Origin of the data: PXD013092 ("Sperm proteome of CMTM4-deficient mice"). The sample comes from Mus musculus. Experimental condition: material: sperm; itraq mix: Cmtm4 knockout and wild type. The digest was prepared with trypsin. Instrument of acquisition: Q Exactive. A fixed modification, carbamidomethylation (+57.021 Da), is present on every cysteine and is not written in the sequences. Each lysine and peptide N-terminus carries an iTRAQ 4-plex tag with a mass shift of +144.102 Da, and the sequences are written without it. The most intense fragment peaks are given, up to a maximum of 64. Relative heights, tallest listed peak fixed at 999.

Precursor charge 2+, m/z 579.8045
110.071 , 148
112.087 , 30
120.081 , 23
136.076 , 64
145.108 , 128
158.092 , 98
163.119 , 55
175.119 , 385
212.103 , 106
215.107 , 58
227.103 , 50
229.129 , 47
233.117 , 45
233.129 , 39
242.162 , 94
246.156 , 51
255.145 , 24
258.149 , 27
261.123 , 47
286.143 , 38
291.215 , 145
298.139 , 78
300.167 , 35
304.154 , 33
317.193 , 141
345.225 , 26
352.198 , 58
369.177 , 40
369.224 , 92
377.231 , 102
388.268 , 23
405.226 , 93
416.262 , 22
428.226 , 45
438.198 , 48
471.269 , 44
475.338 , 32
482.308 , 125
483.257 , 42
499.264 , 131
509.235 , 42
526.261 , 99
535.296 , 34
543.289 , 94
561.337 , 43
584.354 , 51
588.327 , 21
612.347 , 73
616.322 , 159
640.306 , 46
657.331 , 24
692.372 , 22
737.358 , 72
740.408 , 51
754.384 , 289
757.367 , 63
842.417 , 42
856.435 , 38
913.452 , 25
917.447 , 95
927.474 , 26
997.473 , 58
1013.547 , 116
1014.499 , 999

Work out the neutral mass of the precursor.
1157.594 Da, from (m/z − 1.00728) × 2.

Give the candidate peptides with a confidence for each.
PYPNPEAAR (very high)

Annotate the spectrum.
y(1) (175.119) | y(2) (246.156) | y(3) (317.193) | y(5) (543.289) | y(6) (657.331) | y(7) (754.384) | y(8) (917.447) | b(1) (242.162) | b(2) (405.226) | b(4) (616.322) | b(6) (842.417) | b(7) (913.452) | y(1)-NH3 (158.092) | y(2)-NH3 (229.129) | y(3)-NH3 (300.167) | y(4)-H2O (428.226) | y(4)-NH3^2 (215.107) | y(5)-NH3 (526.261) | y(6)-NH3 (640.306) | y(7)-NH3 (737.358) | a(2) (377.231) | a(4) (588.327) | internal PN (212.103) | internal PE (227.103) | internal YP-CO (233.129) | internal YP (261.123) | internal PEA (298.139) | internal PEAA (369.177) | internal PNPE (438.198) | internal PNPEA (509.235) | immonium R-NH3 (112.087) | immonium Y (136.076) | whole tag (145.108)

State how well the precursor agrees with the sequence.
The expected m/z is 579.8048, making the error -0.6 ppm.

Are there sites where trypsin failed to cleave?
No, none.